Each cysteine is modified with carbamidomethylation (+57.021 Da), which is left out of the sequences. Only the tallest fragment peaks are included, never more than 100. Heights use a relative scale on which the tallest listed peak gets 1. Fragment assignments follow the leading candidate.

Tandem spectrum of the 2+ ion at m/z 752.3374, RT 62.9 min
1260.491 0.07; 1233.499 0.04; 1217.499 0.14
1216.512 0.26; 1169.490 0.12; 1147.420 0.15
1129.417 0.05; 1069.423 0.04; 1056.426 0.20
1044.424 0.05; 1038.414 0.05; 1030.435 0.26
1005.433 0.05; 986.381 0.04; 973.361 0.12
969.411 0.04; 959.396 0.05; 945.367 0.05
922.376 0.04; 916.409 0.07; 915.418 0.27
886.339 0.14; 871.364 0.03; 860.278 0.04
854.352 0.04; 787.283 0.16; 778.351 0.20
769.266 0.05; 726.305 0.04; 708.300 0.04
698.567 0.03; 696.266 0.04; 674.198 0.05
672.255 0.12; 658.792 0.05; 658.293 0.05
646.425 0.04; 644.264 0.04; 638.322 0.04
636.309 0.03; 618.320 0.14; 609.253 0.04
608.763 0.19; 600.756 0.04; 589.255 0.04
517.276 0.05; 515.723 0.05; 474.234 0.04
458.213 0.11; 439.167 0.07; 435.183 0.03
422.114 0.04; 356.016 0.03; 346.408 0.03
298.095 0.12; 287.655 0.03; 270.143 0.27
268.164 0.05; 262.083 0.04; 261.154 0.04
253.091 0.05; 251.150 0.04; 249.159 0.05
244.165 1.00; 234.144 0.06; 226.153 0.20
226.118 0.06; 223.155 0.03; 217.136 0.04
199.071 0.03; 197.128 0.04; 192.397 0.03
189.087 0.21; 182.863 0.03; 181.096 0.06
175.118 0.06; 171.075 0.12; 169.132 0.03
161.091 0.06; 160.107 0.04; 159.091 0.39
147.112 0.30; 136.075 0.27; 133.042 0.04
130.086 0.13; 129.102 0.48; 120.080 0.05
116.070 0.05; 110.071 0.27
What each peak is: 110.07 = imm(H) | 129.10 = y1-H2O | 130.09 = y1-NH3 | 133.04 = imm(C(cam)) | 147.11 = y1 | 159.09 = imm(W) | 161.09 = a2 | 171.08 = b2-H2O | 189.09 = b2 | 226.15 = y2-H2O | 244.17 = y2 | 253.09 = internal DH | 262.08 = internal CT | 270.14 = b3-H2O | 298.10 = internal HC | 422.11 = internal CTC | 439.17 = internal WDH | 458.21 = y7^2 | 474.23 = b4 | 515.72 = y8^2 | 517.28 = y4 | 589.26 = b5 | 608.76 = y9^2 | 618.32 = y5 | 658.29 = y10^2 | 658.79 = y10^2 M+1 | 708.30 = b6-H2O | 726.31 = b6 | 778.35 = y6 | 886.34 = b7 | 915.42 = y7 | 1030.44 = y8 | 1129.42 = b9-H2O | 1147.42 = b9 | 1216.51 = y9 | 1260.49 = b10
Proposed sequence: TSVWDHCTCLPK, probability 99%
Modifications: only the fixed ones | Calculated monoisotopic mass: 1502.6646 Da | Matched intensity: 66% | Bonds covered: 10 of 11 | Protein: Major facilitator superfamily (MFS) profile domain-containing protein (MEDL_10382, A0A8S3QGH7) | Neutral mass: 1502.660 Da

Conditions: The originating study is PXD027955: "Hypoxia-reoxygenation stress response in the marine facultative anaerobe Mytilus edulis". The sample is from Mytilus edulis. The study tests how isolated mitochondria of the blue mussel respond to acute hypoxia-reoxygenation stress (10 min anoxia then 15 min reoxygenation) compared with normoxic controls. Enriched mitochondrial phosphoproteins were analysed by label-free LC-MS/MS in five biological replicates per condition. Experimental condition: material: digestive gland mitochondria; extract: phosphoprotein enrichment; treatment: normoxic control. The peptides result from digestion with trypsin. The instrument used was Q Exactive.